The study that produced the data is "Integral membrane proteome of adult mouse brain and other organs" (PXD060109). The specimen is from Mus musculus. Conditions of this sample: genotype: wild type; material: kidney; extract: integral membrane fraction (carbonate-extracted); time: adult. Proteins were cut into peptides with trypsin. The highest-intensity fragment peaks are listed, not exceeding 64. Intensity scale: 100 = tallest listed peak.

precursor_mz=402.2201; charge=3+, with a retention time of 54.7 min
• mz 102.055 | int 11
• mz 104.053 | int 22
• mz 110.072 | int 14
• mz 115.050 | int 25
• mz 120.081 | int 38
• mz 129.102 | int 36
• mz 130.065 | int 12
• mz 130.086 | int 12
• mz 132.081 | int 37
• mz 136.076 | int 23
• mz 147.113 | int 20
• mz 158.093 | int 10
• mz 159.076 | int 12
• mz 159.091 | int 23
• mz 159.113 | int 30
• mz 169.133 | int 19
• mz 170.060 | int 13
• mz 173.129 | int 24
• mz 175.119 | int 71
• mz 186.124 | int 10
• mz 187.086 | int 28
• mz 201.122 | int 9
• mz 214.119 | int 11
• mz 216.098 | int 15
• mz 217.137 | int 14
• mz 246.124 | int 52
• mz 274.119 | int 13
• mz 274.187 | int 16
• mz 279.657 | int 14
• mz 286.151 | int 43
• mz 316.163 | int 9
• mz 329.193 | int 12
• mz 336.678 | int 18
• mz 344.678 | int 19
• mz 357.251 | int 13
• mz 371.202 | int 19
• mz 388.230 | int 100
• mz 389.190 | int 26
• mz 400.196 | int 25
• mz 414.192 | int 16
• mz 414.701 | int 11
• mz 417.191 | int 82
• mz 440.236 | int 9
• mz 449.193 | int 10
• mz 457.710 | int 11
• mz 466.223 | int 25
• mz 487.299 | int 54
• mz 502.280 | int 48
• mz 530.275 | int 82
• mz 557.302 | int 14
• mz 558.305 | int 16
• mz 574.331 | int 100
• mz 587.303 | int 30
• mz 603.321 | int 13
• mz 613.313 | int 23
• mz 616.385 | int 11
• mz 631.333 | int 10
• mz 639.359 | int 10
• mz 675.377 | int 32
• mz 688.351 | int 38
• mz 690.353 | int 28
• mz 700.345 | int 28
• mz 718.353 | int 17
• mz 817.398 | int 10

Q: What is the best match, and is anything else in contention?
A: REMLTSVNVR (prob. 0.99)

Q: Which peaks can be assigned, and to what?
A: Imm-E (102.06), Imm-M (104.05), y1-NH3 (158.09), y1 (175.12), internal-VN-CO (186.12), internal-VN (214.12), y2 (274.19), b2 (286.15), b5 2+ (316.16), y3-NH3 (371.20), y3 (388.23), b3 (417.19), y4 (487.30), a4 (502.28), b4 (530.28), y5-NH3 (557.30), y5 (574.33), b5-H2O (613.31), y6 (675.38), b6-H2O (700.35), b6 (718.35)

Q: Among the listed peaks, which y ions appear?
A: y1, y2, y3, y4, y5 and y6.

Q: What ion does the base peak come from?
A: The peak at m/z 388.230 belongs to y3, i.e. the last 3 residues (NVR), charge 1+.

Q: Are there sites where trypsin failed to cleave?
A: 1 missed: after R1.